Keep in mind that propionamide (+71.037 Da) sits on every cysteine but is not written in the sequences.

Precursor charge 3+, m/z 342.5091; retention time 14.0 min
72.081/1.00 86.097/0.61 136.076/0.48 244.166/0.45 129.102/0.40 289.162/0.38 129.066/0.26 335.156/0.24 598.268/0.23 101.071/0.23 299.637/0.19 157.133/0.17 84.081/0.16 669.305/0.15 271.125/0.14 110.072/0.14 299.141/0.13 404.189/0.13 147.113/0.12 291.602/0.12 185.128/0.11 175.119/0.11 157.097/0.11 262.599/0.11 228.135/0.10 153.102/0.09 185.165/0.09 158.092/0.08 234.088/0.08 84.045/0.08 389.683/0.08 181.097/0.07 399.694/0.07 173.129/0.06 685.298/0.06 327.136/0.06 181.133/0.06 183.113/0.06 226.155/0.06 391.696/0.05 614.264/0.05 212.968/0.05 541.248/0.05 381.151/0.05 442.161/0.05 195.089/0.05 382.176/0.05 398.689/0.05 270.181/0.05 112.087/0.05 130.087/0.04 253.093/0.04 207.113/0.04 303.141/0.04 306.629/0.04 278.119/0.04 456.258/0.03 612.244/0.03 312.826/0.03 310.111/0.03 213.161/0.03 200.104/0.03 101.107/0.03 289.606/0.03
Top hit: no confident match
Observed mass: 1024.505 Da

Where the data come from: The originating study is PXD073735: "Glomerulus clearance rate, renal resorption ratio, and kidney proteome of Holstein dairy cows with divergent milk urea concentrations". The sample was sourced from Bos taurus. Recorded for this sample: strain: German Holstein; material: kidney cortex and medulla; medium: total mixed ration, 15% crude protein. Proteolysis: trypsin. Analysis was carried out on Q Exactive HF.